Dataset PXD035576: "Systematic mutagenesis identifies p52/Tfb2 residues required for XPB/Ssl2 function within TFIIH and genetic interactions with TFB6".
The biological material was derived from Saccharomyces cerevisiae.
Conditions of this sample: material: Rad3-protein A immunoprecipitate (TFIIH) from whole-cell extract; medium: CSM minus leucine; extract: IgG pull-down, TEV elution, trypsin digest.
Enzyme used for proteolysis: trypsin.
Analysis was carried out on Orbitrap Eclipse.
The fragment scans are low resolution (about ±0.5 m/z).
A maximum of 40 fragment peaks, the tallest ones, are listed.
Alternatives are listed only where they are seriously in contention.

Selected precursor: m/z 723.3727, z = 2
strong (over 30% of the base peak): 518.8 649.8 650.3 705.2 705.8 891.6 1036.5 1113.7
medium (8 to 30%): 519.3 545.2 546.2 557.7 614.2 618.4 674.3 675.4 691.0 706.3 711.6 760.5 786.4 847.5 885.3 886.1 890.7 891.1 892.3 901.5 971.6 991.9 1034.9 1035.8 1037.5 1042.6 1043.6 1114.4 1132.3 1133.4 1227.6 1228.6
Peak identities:
901.5: y9
545.2: b5
786.4: b7
971.6: b9
1042.6: b10
1113.7: b11
1227.6: b12
1043.6: b10 M+1
1228.6: b12 M+1
Top hit: FVQGLLQNAAANAE [0.85]
Mods: none; Chemical formula: C63H100N18O21; Calculated mass: 1444.7310 Da; Precursor error: -0.1 ppm; Measured neutral mass: 1444.731 Da; Peptide ends: one end was not made by the enzyme